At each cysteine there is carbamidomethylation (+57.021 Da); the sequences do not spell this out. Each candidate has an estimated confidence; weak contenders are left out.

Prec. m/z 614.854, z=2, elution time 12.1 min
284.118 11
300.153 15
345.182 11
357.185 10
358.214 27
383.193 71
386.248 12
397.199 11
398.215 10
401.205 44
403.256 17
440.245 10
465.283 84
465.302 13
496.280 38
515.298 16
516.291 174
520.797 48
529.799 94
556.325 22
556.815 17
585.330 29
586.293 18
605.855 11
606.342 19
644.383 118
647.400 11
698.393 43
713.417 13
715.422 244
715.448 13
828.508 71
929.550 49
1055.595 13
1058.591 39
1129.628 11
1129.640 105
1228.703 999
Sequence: VAETIAKGGQVR
Posterior probability: 99%
PTMs: none | Chemical formula: C52H93N17O17 | Intensity explained: 88% | Bonds covered: 7 of 11 | From protein: Adenylate kinase (adk, Q57CS9) | Protein positions: 128-139
Fragment assignments: 516.291: y5+, 644.383: y6+, 715.422: y7+, 358.214: y7++, 828.508: y8+, 929.550: y9+, 465.283: y9++, 1058.591: y10+, 529.799: y10++, 1129.628: y11+, 300.153: b3+, 401.205: b4+, 585.330: b6+, 713.417: b7+, 698.393: y7-NH3+, 520.797: y10-H2O++, 556.815: y11-NH3++, 383.193: b4-H2O+, 496.280: b5-H2O+, 605.855: parent-H2O++, 606.342: parent-NH3++, 1228.703: parent+

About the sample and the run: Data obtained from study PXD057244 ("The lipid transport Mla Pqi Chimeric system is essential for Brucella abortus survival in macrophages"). Derived from Brucella abortus. The protease used was trypsin. Measured on timsTOF Pro.